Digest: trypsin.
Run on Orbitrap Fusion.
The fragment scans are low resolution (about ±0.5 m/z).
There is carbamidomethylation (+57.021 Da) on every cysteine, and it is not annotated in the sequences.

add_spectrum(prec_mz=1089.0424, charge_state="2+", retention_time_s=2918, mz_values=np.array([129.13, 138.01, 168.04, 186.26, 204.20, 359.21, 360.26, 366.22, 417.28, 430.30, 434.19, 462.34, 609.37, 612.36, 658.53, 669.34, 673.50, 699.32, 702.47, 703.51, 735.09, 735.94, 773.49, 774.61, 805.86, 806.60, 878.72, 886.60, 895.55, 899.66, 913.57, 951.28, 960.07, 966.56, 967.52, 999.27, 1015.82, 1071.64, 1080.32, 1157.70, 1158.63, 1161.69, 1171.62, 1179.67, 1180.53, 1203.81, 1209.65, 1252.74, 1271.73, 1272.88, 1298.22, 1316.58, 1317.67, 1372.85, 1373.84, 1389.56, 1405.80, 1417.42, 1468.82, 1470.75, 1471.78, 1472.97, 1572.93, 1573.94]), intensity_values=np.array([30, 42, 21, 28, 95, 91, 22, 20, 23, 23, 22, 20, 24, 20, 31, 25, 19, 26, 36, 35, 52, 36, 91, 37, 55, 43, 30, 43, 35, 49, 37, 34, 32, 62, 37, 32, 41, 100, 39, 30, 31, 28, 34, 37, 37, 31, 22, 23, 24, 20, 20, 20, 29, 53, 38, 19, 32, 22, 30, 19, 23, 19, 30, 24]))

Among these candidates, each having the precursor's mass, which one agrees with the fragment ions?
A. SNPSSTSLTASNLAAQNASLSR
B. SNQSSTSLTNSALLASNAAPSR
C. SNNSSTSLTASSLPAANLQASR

Option B.

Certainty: confident
Annotated peaks:
773.49: y8
359.21: y3
1372.85: y14
886.60: y9
1080.32: parent-H2O 2+
1373.84: y14 iso1
774.61: y8 iso1
702.47: y7
1157.70: y12
1572.93: y16
1161.69: b12-NH3
1573.94: y16 iso1
1271.73: y13
430.30: y4
417.28: b4
360.26: y3 iso1
1272.88: y13 iso1